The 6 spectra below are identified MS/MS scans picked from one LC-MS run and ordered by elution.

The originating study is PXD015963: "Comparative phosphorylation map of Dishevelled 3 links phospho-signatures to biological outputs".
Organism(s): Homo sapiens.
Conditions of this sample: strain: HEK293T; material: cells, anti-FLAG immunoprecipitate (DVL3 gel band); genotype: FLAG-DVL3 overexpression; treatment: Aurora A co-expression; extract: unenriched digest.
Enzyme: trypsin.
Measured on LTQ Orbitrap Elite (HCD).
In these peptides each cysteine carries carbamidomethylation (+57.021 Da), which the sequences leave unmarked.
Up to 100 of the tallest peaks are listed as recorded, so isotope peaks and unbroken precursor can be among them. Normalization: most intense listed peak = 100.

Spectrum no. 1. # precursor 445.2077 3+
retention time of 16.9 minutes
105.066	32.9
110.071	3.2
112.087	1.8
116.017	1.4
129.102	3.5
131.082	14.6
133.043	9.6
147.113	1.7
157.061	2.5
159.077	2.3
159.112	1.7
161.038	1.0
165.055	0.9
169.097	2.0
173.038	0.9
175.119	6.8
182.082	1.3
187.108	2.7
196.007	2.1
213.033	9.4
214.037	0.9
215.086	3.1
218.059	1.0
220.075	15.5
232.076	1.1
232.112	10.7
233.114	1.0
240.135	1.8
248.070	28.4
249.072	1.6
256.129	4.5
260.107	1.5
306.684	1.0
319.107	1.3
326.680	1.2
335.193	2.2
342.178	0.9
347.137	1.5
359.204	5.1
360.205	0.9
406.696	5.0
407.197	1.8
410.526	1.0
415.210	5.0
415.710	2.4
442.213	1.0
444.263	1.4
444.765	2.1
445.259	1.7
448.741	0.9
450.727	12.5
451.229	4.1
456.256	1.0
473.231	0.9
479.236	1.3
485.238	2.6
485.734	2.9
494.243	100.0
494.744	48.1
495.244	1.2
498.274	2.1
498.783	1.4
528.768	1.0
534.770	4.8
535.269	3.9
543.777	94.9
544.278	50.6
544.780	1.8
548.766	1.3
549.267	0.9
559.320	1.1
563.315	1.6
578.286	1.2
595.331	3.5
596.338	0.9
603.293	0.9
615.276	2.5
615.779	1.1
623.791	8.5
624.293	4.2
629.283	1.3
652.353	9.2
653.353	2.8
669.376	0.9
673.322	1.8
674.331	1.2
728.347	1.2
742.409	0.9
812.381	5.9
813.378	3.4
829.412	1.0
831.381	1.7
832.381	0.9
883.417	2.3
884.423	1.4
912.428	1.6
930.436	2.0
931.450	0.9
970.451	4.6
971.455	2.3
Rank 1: SCVSACGPRPSR (confidence 0.99)
Intensity explained: 83%
Peptide ends: one end was not made by the enzyme
Labelled peaks: y9++ (494.243), y10++ (543.777), y10++ isotope (544.278), y9++ isotope (494.744), b2 (248.070), a2 (220.075), SA-CO internal (131.082), y8++ (450.727), CV-CO internal (232.112), imm(C(cam)) (133.043), y6-NH3 (652.353), y11++ (623.791), y1 (175.119), y7-NH3 (812.381), y3 (359.204), y7++ (415.210), y7-NH3++ (406.696), y10-H2O++ (534.770), y9-NH3 (970.451), y11++ isotope (624.293), y8++ isotope (451.229), y10-H2O++ isotope (535.269), y5-NH3 (595.331), y7-NH3 isotope (813.378), y9-NH3++ (485.734), y6-NH3 isotope (653.353), VS internal (187.108), y9-H2O++ (485.238), y11-NH3++ (615.276), y7++ isotope (415.710), SA internal (159.077), y9-NH3 isotope (971.455), y8-NH3 (883.417), y6++ (335.193), y4-NH3 (498.274), VS-H2O internal (169.097), y7-NH3++ isotope (407.197), y10++ 2nd isotope (544.780), imm(R-NH3) (112.087), VS-CO internal (159.112), b2 isotope (249.072), b3 (347.137), CV internal (260.107), y8-NH3 isotope (884.423), SAC internal (319.107), y9++ 2nd isotope (495.244), y6-NH3++ (326.680), y11-NH3++ isotope (615.779), AC internal (232.076), y7 (829.412), y8-NH3++ (442.213), CV-CO internal isotope (233.114), y5++ (306.684), CG internal (218.059), y5-NH3 isotope (596.338), y3-NH3 (342.178), y6 (669.376), y3 isotope (360.205)

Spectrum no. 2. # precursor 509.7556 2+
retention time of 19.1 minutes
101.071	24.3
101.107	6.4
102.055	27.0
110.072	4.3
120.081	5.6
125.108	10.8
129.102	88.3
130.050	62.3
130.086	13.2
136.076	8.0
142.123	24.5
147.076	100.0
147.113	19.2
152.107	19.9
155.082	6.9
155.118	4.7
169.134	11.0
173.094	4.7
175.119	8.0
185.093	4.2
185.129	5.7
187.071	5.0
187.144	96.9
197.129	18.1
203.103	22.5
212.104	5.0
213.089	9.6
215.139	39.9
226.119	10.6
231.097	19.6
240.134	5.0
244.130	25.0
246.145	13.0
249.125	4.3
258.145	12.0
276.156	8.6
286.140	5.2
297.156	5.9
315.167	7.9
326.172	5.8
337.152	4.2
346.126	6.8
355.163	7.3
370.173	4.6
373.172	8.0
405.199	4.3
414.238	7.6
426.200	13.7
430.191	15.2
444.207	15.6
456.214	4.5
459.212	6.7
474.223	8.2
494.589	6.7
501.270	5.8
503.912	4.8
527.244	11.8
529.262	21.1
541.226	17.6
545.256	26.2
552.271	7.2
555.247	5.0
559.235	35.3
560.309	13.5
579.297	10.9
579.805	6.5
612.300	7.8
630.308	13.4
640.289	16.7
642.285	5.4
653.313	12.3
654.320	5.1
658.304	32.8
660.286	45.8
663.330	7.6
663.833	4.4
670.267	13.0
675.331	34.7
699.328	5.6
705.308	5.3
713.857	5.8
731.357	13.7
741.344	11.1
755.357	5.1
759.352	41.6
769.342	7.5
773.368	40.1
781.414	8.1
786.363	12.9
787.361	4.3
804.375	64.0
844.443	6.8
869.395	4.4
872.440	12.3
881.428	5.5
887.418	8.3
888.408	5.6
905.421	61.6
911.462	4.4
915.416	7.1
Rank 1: LTEDKADVQ (confidence 0.99)
Intensity explained: 54%
Peptide ends: one end was not made by the enzyme
Labelled peaks: y1 (147.076), a2 (187.144), y7 (804.375), y1-NH3 (130.050), y8 (905.421), b7 (773.368), b2 (215.139), y6 (675.331), y6-NH3 (658.304), imm(E) (102.055), DK internal (244.130), imm(Q) (101.071), TE-CO internal (203.103), TE internal (231.097), b2-H2O (197.129), y8-H2O++ (444.207), DKAD internal (430.191), y5 (560.309), y2 (246.145), y7-H2O (786.363), b8 (872.440), TE-H2O internal (213.089), y8-H2O (887.418), TEDK internal (474.223), EDK internal (373.172), DKA internal (315.167), KADV internal (414.238), EDK-H2O internal (355.163), TED internal (346.126), a8 (844.443), b4 (459.212), imm(K) (101.107), b3-H2O (326.172), ADV internal (286.140), b7-H2O (755.357), AD internal (187.071), y7-H2O isotope (787.361)

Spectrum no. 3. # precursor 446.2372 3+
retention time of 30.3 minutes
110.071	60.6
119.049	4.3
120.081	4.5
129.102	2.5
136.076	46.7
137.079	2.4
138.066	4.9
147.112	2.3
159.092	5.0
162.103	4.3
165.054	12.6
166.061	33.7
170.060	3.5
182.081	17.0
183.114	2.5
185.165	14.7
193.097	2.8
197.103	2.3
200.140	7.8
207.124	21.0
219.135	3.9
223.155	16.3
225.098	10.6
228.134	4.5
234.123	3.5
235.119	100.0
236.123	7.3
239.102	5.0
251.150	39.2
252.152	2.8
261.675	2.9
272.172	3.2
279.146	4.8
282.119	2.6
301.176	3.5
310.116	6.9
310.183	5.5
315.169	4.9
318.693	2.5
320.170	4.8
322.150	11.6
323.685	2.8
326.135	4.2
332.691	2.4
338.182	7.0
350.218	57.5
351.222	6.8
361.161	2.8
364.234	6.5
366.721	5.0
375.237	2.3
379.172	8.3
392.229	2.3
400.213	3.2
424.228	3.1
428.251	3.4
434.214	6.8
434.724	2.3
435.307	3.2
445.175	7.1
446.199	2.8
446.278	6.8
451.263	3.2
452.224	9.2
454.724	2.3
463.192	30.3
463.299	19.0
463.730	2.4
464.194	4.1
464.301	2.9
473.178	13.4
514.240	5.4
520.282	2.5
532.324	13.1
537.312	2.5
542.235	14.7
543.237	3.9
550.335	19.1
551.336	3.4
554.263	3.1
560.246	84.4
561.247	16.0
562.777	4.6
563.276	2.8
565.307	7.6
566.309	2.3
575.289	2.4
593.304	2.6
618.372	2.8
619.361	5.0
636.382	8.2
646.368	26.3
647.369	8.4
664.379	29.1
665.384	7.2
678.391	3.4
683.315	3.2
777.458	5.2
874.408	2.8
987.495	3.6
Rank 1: VIHLSNLPHSGY (confidence 0.99)
Intensity explained: 78%
Peptide ends: one end was not made by the enzyme
Labelled peaks: PH internal (235.119), y5 (560.246), imm(H) (110.071), b3 (350.218), imm(Y) (136.076), IH internal (251.150), y4 (463.192), b6 (664.379), b6-H2O (646.368), PH-CO internal (207.124), b5 (550.335), b4 (463.299), y1 (182.081), IH-CO internal (223.155), y5 isotope (561.247), y5-H2O (542.235), a2 (185.165), b5-H2O (532.324), PHS internal (322.150), HS internal (225.098), HLSN internal (452.224), b6-H2O isotope (647.369), PHSG internal (379.172), a6 (636.382), NL-CO internal (200.140), PH internal isotope (236.123), b6 isotope (665.384), HLS internal (338.182), b3 isotope (351.222), IHL internal (364.234), b7 (777.458), y2 (239.102), LSN internal (315.169), HLS-H2O internal (320.170), y10++ (562.777), NL internal (228.134), y3 (326.135), y4 isotope (464.194), y5-H2O isotope (543.237), y9 (987.495), b5 isotope (551.336), LSNL internal (428.251), IHLS internal (451.263), a4 (435.307), y10-NH3++ (554.263), b4 isotope (464.301), y8 (874.408), y10++ isotope (563.276), b6-H2O++ (323.685), IH internal isotope (252.152), HSG internal (282.119), imm(Y) isotope (137.079), b6++ (332.691), HS-CO internal (197.103)

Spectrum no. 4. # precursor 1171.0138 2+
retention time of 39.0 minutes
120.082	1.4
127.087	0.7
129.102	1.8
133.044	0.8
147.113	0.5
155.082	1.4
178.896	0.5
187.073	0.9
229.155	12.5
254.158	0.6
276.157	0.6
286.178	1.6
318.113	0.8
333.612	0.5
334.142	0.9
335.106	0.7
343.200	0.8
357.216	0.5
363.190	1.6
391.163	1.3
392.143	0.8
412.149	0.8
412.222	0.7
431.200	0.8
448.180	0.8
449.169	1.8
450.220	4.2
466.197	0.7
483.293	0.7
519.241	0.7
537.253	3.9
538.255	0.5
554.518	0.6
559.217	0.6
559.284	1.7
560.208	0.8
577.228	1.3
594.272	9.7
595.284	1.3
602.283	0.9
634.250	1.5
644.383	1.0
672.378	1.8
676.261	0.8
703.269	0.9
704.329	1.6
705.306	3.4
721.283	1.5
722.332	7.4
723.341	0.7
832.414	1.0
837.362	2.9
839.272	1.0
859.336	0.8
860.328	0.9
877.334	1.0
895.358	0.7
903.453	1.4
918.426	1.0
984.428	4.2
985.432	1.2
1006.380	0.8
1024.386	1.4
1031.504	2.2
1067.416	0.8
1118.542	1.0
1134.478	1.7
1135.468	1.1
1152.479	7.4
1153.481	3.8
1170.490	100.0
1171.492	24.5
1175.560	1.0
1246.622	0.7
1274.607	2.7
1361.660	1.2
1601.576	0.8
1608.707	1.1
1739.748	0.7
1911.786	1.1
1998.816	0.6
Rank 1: IKDAMICAGASGVSSCMGDSGGPL (confidence 0.99)
Intensity explained: 15%
Peptide ends: one end was not made by the enzyme
Labelled peaks: y2 (229.155), b13 (1274.607), b10 (1031.504), b6 (672.378), b5 (559.284), y3 (286.178), b8 (903.453), b14 (1361.660), b16 (1608.707), b19 (1911.786), b11 (1118.542), b7 (832.414), a6 (644.383), b12 (1175.560), y7 (602.283), y11 (1067.416), DAM internal (318.113), imm(C(cam)) (133.044), DAMI internal (431.200), y4 (343.200), SSC internal (335.106), b17 (1739.748), y5-H2O (412.222), b20 (1998.816), b3 (357.216)

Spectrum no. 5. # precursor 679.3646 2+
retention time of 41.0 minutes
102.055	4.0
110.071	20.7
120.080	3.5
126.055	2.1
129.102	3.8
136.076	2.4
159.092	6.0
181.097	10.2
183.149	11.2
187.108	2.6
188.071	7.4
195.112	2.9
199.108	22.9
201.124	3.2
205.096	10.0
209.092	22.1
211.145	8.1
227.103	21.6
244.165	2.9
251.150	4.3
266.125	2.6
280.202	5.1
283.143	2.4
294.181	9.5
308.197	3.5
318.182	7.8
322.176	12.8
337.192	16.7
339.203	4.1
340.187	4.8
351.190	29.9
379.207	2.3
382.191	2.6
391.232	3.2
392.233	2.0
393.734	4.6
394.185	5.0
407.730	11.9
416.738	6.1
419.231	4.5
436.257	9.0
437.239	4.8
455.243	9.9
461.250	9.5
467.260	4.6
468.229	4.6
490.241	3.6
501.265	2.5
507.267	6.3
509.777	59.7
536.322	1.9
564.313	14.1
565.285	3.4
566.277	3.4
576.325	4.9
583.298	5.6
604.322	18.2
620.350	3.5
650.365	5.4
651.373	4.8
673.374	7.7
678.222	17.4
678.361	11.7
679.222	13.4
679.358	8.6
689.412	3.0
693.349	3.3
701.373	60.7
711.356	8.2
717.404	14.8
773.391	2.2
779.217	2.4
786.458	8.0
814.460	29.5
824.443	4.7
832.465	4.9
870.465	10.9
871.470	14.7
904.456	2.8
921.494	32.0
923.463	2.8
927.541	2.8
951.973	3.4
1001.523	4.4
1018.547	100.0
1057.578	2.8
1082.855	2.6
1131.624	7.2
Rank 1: EPLPPIQQHIW (confidence 0.99)
Intensity explained: 64%
Peptide ends: one end was not made by the enzyme
Labelled peaks: y8 (1018.547), PPIQQH internal (701.373), y8++ (509.777), y7 (921.494), a2 (199.108), b2-H2O (209.092), b2 (227.103), imm(H) (110.071), PIQQH internal (604.322), PIQQHI internal (717.404), PPIQQ internal (564.313), b3-H2O (322.176), PL-CO internal (183.149), y1 (205.096), y3 (455.243), y7++ (461.250), PPIQ internal (436.257), y5 (711.356), PL internal (211.145), y2 (318.182), y9 (1131.624), IQQH internal (507.267), imm(W) (159.092), y4 (583.298), QQH internal (394.185), b4 (437.239), b3 (340.187), y6 (824.443), PIQQ internal (467.260), b4-H2O (419.231), y8-NH3 (1001.523), HI internal (251.150), PIQ internal (339.203), a1 (102.055), PLP internal (308.197), y4-H2O (565.285), y4-NH3 (566.277), PP internal (195.112), QH internal (266.125), y8-NH3++ (501.265), QHI internal (379.207)

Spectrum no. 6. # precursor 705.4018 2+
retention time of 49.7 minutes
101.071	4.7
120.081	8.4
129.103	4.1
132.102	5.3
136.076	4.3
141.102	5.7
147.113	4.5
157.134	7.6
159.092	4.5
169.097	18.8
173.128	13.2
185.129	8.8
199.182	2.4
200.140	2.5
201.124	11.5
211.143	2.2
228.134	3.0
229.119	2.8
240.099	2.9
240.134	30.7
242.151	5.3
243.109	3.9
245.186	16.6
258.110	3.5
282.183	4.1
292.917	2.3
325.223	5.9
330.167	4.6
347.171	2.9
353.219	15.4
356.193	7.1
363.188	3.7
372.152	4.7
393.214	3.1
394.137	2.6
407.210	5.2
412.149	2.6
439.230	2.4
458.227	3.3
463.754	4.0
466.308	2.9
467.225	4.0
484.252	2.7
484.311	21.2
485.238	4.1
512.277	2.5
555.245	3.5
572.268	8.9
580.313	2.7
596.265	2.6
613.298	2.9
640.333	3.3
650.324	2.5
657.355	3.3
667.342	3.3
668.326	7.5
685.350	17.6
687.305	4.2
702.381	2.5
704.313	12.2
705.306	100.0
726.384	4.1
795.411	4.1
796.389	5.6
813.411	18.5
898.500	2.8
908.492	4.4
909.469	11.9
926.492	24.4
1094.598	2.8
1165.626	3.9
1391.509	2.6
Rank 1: SLEQNIQLPAALL (confidence 0.99)
Intensity explained: 61%
Peptide ends: one end was not made by the enzyme
Labelled peaks: PAA internal (240.134), b8 (926.492), y5 (484.311), PA internal (169.097), b7 (813.411), b6 (685.350), y2 (245.186), LPAA internal (353.219), a2 (173.128), b8-NH3 (909.469), b2 (201.124), b5 (572.268), AL internal (185.129), AL-CO internal (157.134), b6-NH3 (668.326), QNI internal (356.193), PA-CO internal (141.102), b7-NH3 (796.389), IQ internal (242.151), y1 (132.102), imm(Q) (101.071), EQN internal (372.152), b3 (330.167), b8-H2O (908.492), LEQN internal (485.238), LPA internal (282.183), b7-H2O (795.411), QN internal (243.109), b11 (1165.626), b5-NH3 (555.245), EQ internal (258.110), b6-H2O (667.342), b4 (458.227), a6 (657.355), NI internal (228.134), EQ-H2O internal (240.099), b10 (1094.598), a8 (898.500), QNIQ internal (484.252), NI-CO internal (200.140), LP internal (211.143)